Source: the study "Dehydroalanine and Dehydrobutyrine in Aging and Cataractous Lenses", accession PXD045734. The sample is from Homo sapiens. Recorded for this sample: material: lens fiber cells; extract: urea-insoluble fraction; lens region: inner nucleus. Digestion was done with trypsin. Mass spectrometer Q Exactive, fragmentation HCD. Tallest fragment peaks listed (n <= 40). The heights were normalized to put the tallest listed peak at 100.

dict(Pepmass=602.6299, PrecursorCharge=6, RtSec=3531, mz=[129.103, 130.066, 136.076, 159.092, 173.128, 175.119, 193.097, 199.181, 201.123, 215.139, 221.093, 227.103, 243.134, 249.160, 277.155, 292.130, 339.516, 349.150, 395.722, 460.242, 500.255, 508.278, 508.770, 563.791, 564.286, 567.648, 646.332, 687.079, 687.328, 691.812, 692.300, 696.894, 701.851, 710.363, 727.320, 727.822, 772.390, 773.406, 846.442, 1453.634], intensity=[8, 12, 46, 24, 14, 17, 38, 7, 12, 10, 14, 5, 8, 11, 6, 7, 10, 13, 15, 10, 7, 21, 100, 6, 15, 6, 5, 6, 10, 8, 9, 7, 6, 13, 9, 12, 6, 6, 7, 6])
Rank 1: GYQYLLEPGDFRHWNEWGAFQPQ(deam)MQSLRR
Conf.: 70%
Also possible: GYQYLLEPGDFRHWNEWGAFQ(deam)PQMQSLRR, 10%
Interpreted peaks (top candidate): 175.119 [y1 +R], 395.722 [y6²⁺], 460.242 [y7²⁺ +Q(deam)], 508.770 [y8²⁺ +P], 339.516 [y8³⁺], 646.332 [y10²⁺ +FQ], 710.363 [y12²⁺ +GA], 221.093 [b2 +GY], 349.150 [b3 +Q], 773.406 [y6-NH3], 500.255 [y8-NH3²⁺], 563.791 [y9-H2O²⁺], 564.286 [y9-NH3²⁺], 701.851 [y12-NH3²⁺], 193.097 [a2], 173.128 [int(SL-CO)], 201.123 [int(SL)], 215.139 [int(LE-CO)], 227.103 [int(EP)], 243.134 [int(LE)], 249.160 [int(YL-CO)], 277.155 [int(YL)], 292.130 [int(YQ)], 136.076 [imm(Y)], 159.092 [imm(W)]